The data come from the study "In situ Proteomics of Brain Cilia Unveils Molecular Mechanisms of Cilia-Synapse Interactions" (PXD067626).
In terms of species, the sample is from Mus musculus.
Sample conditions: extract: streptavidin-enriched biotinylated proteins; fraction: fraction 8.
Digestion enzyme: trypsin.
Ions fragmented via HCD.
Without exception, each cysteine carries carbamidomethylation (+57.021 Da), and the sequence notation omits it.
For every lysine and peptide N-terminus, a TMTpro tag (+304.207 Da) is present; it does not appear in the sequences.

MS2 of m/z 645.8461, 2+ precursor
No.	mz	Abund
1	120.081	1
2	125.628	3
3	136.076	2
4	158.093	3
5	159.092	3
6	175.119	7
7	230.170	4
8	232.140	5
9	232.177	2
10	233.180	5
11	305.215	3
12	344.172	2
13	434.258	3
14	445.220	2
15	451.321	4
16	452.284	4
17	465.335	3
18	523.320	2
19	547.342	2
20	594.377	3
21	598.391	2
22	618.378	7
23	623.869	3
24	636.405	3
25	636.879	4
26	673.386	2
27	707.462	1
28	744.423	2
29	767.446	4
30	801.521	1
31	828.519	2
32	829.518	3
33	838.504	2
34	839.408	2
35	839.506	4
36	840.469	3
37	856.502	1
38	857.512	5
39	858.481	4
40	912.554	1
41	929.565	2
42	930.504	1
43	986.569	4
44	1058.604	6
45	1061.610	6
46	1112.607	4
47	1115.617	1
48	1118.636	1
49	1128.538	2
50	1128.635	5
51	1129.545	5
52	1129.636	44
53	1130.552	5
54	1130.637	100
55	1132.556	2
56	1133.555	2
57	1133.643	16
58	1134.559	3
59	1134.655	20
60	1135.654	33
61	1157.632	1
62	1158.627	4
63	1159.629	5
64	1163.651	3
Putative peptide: FALMYEGR (prob. 0.90)
PTMs: only the fixed ones
Chemical formula: C53[13C]7H92N12[15N]2O15S
Mass error: +1.1 ppm
Matched intensity: 10%
Bond coverage: 7 of 7
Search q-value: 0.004
Measured neutral mass: 1289.678 Da
Explained peaks:
120.081: imm(F)
136.076: imm(Y)
158.093: y1-17
175.119: y1
232.140: y2
305.215: cleaved tag
452.284: b1
523.320: b2
636.405: b3
767.446: b4
839.408: y7
930.504: b5